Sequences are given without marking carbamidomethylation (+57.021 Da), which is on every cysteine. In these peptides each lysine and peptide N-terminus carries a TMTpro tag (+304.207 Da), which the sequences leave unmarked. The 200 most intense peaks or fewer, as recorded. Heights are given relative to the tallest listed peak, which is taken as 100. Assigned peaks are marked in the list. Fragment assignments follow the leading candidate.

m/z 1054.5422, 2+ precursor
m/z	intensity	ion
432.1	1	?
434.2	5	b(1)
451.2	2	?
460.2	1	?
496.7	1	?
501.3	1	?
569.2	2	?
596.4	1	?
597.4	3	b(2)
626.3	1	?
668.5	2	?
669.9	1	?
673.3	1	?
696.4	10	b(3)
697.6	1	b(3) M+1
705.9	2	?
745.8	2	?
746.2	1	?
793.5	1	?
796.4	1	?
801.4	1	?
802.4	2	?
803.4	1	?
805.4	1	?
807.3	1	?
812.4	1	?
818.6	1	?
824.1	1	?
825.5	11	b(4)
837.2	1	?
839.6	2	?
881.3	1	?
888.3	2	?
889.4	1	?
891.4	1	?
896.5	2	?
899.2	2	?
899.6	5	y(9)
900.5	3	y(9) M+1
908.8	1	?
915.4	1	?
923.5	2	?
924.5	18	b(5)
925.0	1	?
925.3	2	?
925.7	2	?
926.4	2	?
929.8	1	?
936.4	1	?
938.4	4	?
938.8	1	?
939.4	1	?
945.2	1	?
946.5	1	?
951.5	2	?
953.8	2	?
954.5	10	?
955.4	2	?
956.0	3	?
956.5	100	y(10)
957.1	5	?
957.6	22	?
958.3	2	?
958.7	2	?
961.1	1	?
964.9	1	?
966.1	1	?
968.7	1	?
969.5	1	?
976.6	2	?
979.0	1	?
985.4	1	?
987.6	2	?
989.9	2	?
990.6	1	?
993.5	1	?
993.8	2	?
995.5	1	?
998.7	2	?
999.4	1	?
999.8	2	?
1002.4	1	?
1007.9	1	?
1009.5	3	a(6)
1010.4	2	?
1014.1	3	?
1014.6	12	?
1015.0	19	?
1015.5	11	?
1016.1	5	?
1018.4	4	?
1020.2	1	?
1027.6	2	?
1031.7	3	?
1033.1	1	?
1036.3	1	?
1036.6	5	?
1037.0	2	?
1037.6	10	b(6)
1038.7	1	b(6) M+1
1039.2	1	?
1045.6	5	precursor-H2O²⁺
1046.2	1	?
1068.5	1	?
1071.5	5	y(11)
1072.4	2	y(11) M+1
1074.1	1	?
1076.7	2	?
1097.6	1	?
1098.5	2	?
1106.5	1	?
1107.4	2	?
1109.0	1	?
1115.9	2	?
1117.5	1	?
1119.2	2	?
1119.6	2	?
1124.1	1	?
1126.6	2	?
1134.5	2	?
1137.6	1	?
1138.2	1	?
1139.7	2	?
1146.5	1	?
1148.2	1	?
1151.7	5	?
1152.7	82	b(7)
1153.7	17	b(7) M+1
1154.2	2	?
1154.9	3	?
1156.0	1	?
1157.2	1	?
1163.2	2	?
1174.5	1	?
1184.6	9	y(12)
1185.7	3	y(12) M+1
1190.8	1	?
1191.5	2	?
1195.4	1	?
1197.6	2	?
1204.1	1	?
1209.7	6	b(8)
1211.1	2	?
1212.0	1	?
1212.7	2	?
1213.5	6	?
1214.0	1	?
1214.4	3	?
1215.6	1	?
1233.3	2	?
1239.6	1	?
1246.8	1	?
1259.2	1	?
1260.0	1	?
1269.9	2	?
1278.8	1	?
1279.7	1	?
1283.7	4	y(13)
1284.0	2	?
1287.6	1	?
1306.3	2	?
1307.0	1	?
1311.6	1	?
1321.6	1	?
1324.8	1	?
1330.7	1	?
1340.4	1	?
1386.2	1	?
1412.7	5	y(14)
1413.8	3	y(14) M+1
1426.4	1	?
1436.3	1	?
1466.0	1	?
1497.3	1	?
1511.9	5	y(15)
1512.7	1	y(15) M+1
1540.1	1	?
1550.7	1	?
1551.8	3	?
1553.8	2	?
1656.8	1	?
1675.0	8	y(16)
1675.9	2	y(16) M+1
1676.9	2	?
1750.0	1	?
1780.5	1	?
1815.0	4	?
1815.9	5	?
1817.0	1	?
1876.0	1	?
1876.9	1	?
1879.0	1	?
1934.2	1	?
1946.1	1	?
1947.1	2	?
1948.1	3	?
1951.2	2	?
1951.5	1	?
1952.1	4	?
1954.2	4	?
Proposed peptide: EYVEVLDGPPGSESLGR - very high
Mods: only the fixed ones
Molecular formula: C86[13C]7H147N21[15N]2O32
Calculated monoisotopic mass: 2107.0758 Da
Mass error: -2.8 ppm
Cleavages seen: 8 of 16
Precursor neutral mass: 2107.070 Da

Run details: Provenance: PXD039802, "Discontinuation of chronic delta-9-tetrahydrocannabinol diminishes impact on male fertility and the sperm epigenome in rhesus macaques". The sample was prepared from Macaca mulatta. Sample conditions: run type: fraction series; material: seminal fluid; mixed conditions: pre-THC, moderate THC, heavy THC and post-discontinuation samples plus pooled reference. The digest was prepared with trypsin. Acquisition was done on Orbitrap Fusion. Fragment m/z values are accurate only to about 0.5.